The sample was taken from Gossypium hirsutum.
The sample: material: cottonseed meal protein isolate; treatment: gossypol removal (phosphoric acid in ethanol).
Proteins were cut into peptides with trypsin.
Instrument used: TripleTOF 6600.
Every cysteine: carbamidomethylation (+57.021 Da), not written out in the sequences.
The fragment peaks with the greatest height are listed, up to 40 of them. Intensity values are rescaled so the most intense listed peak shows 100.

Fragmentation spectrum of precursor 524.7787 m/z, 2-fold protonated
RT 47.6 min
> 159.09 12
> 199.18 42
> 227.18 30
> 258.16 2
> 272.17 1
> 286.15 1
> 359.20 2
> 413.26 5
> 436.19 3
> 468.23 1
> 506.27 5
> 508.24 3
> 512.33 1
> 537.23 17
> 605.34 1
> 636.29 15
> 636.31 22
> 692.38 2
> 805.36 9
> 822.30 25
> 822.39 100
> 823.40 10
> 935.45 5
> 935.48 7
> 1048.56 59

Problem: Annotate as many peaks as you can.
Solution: y3 at 436.19; y4 at 537.23; y5 at 636.31; y6 at 822.39; y7 at 935.48; y7++ at 468.23; b2 at 227.18; b3 at 413.26; b4 at 512.33; y6-NH3 at 805.36; a2 at 199.18; precursor at 1048.56; imm W at 159.09

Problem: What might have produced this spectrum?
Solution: LLWVTCEK
Conf.: 99%

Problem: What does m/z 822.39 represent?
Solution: m/z 822.39 is labelled y6, which refers to the last 6 residues (WVTCEK), charge 1+.

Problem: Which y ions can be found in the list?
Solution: y3, y4, y5, y6 and y7.